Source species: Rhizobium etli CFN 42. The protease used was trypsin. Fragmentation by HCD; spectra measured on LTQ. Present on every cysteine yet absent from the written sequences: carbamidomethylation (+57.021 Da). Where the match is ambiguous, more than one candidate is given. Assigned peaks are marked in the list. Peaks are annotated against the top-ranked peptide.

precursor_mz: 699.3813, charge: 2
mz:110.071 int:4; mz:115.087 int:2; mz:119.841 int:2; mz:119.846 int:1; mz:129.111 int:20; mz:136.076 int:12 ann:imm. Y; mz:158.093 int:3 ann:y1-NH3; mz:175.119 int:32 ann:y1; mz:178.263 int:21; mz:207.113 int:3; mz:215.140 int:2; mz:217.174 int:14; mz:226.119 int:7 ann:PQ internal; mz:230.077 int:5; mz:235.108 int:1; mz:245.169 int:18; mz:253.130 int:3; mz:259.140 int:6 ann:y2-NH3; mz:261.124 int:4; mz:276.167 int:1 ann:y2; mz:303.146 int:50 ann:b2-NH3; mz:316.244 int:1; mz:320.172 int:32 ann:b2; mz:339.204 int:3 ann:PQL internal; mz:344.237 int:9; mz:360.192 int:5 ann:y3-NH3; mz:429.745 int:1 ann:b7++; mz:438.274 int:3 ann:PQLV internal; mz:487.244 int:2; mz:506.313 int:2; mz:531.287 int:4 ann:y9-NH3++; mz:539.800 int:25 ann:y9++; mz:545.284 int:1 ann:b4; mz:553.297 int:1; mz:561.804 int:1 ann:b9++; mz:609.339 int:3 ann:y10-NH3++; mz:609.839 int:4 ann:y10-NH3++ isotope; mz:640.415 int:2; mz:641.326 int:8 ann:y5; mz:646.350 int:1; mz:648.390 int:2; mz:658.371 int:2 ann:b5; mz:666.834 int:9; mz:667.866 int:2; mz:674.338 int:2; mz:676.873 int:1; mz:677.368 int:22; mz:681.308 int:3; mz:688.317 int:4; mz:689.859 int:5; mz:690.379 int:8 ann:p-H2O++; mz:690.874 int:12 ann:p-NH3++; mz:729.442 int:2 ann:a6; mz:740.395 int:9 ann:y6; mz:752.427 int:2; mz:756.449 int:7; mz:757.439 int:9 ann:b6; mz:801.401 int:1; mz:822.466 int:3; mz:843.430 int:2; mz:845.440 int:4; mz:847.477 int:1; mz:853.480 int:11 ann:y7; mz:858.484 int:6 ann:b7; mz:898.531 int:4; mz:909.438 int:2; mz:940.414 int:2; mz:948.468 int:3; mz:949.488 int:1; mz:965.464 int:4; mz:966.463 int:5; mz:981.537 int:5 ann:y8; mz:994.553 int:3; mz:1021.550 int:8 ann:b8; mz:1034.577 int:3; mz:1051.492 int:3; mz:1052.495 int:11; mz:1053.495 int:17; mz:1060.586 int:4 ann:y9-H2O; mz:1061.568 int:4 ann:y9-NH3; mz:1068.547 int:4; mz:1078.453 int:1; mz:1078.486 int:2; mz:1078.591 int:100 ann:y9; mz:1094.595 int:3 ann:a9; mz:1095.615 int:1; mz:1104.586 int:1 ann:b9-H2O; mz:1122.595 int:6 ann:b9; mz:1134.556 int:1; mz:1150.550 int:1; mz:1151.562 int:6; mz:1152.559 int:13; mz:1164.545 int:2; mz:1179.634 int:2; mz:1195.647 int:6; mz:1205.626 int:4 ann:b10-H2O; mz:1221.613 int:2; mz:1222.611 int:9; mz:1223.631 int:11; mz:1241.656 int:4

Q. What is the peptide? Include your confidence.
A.
#1 YRPQLVTYTTR - 0.99

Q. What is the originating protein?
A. Hypothetical conserved protein (RHE_CH01077, Q2KBA1), residues 108 to 118.